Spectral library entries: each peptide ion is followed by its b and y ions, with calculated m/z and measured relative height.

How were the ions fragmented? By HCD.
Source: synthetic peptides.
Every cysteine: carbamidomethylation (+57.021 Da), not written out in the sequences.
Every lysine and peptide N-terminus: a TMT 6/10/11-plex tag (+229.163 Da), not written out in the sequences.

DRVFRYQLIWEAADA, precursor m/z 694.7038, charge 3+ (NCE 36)
205.082, 40 "y2"
276.119, 5 "y3"
345.197, 6 "b1"
452.272, 3 "b5^2"
597.833, 5 "b7^2"
654.375, 17 "b8^2"
710.917, 34 "b9^2"
803.956, 29 "b10^2"
868.478, 100 "b11^2"
903.996, 45 "b12^2"
939.515, 14 "b13^2"
997.028, 13 "b14^2"

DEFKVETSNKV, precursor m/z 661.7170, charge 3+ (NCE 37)
345.197, 73 "b1"
474.240, 53 "b2"
475.344, 23 "y2"
489.787, 57 "b4^2"
539.321, 50 "b5^2"
589.387, 17 "y3"
603.842, 100 "b6^2"
621.308, 20 "b3"
654.366, 30 "b7^2"
676.419, 40 "y4"
681.922, 23 "y8^2"
697.882, 17 "b8^2"
754.904, 20 "b9^2"
755.456, 47 "y9^2"
777.467, 70 "y5"
819.977, 67 "y10^2"
906.509, 83 "y6"
978.566, 10 "b4"
1005.578, 30 "y7"
1206.677, 7 "b6"

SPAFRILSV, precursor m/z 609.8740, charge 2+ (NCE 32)
205.118, 27 "y2"
317.202, 100 "b1"
318.202, 12 "y3"
394.734, 42 "b5^2"
451.276, 11 "b6^2"
451.777, 7 "y8^2"
485.292, 27 "b3"
507.819, 31 "b7^2"
551.335, 39 "b8^2"
587.388, 5 "y5"
632.361, 10 "b4"
734.456, 3 "y6"
788.462, 2 "b5"
805.493, 3 "y7"
902.546, 78 "y8"

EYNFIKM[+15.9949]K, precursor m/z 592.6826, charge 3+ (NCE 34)
359.213, 100 "b1"
376.276, 61 "y1"
440.788, 16 "y3^2"
497.330, 15 "y4^2"
522.276, 34 "b2"
523.311, 26 "y2"
627.368, 92 "b6^2"
627.886, 63 "y6^2"
636.319, 50 "b3"
700.886, 29 "b7^2"
709.418, 31 "y7^2"
783.387, 40 "b4"
880.569, 6 "y3"
896.472, 26 "b5"

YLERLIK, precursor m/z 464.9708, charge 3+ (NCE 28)
245.184, 9 "y2^2"
376.276, 100 "y1"
379.776, 92 "y4^2"
393.234, 15 "b1"
396.234, 96 "b4^2"
452.776, 14 "b5^2"
489.360, 57 "y2"
500.839, 13 "y6^2"
506.318, 25 "b2"
509.318, 31 "b6^2"
602.444, 36 "y3"
635.360, 29 "b3"

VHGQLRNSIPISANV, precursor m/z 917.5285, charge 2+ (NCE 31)
232.129, 33 "y2"
329.239, 100 "b1"
466.298, 33 "b2"
561.323, 17 "b8^2"
600.335, 83 "y6"
617.865, 67 "b9^2"
651.378, 17 "b4"
666.391, 33 "b10^2"
713.419, 17 "y7"
722.933, 50 "b11^2"
766.449, 67 "b12^2"
800.451, 33 "y8"
801.968, 33 "b13^2"
858.989, 83 "b14^2"
1234.722, 50 "b9"
1368.759, 17 "y13"
1505.818, 33 "y14"

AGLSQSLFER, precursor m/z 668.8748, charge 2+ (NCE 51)
175.119, 100 "y1"
301.207, 43 "b1"
304.162, 9 "y2"
358.229, 92 "b2"
451.230, 7 "y3"
471.313, 81 "b3"
558.345, 54 "b4"
564.314, 5 "y4"
651.346, 4 "y5"
686.403, 35 "b5"
773.435, 14 "b6"
866.437, 2 "y7"

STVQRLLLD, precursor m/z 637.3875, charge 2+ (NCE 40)
247.129, 25 "y2"
317.202, 19 "b1"
401.243, 100 "b5^2"
418.250, 30 "b2"
457.785, 43 "b6^2"
514.327, 79 "b7^2"
517.318, 74 "b3"
570.869, 46 "b8^2"
629.398, 12 "y5"
645.377, 26 "b4"
856.525, 13 "y7"
957.573, 16 "y8"